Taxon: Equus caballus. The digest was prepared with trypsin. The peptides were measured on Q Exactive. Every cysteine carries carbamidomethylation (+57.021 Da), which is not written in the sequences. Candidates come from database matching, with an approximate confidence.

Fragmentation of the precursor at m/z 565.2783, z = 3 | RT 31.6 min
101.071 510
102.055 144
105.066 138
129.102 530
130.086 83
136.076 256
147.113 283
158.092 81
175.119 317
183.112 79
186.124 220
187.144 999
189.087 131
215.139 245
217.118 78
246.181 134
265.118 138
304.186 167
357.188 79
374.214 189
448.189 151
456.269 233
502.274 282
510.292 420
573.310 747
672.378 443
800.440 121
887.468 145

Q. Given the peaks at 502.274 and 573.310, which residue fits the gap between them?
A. Peak-to-peak difference 71.036; matches alanine (A), residue mass 71.037.

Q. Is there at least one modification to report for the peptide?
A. Yes, the peptide carries oxidation on M5.

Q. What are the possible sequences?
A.
1) TLTSM[Oxidation]QESQVAQQAR (confidence 99%)

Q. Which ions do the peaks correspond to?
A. 175.119 (y1); 374.214 (y3); 502.274 (y4); 573.310 (y5); 672.378 (y6); 800.440 (y7); 887.468 (y8); 215.139 (b2); 158.092 (y1-NH3); 357.188 (y3-NH3); 187.144 (a2); 189.087 (int(TS)); 101.071 (imm(Q)); 102.055 (imm(E))

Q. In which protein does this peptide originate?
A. Apolipoprotein C-III (APOC3, P0DN28), residues 44 to 58.